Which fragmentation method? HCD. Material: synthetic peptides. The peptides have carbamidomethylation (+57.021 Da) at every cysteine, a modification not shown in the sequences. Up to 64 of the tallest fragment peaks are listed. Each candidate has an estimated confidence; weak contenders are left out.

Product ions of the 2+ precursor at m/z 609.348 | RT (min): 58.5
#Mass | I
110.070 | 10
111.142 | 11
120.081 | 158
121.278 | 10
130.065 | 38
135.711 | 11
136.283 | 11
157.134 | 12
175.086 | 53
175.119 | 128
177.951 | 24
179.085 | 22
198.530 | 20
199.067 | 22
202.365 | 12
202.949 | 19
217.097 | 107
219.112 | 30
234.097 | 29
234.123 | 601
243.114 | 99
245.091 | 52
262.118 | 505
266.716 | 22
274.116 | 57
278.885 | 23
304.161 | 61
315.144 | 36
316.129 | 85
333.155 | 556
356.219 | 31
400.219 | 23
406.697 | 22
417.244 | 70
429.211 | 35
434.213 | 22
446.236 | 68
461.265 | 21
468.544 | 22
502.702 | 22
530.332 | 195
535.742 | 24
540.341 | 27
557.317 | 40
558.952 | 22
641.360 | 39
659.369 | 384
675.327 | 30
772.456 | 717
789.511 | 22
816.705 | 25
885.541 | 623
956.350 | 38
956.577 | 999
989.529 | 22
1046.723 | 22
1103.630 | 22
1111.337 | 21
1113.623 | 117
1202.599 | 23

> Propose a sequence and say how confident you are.
NFALLELLER
Posterior probability: 99%

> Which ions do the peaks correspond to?
120.081 [Imm-F]; 175.119 [y1]; 219.112 [FA internal]; 234.123 [a2]; 245.091 [b2-NH3]; 262.118 [b2]; 304.161 [y2]; 315.144 [b3-H2O]; 316.129 [b3-NH3]; 333.155 [b3]; 356.219 [LLE internal]; 400.219 [y3-NH3]; 417.244 [y3]; 429.211 [b4-NH3]; 446.236 [b4]; 530.332 [y4]; 641.360 [y5-H2O]; 659.369 [y5]; 772.456 [y6]; 885.541 [y7]; 956.577 [y8]